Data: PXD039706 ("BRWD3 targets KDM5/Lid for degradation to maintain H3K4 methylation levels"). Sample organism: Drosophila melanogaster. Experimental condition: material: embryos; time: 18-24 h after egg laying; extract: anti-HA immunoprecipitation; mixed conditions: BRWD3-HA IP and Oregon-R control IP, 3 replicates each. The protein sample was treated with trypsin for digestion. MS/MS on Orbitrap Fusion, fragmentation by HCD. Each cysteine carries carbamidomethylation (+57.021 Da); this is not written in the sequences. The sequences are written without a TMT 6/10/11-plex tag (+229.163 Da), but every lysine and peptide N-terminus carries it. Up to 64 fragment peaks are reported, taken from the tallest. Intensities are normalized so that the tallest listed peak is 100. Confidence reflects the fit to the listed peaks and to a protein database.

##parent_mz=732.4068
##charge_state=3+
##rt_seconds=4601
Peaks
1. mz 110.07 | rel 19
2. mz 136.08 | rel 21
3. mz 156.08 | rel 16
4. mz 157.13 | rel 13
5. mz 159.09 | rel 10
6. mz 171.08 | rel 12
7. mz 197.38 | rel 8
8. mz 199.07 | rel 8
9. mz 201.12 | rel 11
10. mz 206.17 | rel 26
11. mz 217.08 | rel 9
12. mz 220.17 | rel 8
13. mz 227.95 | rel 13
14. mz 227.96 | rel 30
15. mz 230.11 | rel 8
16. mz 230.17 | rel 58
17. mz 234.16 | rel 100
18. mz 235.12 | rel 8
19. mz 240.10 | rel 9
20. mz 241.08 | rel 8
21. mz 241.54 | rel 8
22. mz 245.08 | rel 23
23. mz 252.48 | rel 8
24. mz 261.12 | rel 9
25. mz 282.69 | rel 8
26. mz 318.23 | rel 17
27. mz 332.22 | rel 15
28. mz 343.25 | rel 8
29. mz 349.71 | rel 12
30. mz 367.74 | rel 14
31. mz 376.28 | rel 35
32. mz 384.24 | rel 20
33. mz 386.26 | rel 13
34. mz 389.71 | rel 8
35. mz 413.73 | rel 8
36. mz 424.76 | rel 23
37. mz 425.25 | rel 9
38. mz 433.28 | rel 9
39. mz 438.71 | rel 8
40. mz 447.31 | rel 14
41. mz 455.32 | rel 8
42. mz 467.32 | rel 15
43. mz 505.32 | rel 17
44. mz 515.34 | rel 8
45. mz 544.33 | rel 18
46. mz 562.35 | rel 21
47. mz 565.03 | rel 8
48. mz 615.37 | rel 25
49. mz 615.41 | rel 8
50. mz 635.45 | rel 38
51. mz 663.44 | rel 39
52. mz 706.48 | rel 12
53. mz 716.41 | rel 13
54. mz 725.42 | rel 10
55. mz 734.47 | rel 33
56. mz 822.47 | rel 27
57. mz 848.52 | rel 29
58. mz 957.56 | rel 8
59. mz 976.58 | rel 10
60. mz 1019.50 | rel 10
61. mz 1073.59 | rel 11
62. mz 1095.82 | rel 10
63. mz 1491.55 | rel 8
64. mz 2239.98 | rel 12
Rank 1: SVQATQLDLTSPYWK (99%)
Molecular formula: C95[13C]8H161N21[15N]2O29
Calculated monoisotopic mass: 2194.2040 Da
Share of listed intensity explained: 23%
Cleavages seen: 8 of 14
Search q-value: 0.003
Protein: HEAT repeat-containing protein 1 homolog (Heatr1, Q9VM75)
Protein positions: 1154-1168
Marked peaks:
y1+: 376.28
y2+: 562.35
y3+: 725.42
y4+: 822.47
b3+: 544.33
b4+: 615.37
b5+: 716.41
b7+: 957.56
Imm-Y: 136.08
Imm-W: 159.09
intact tag: 230.17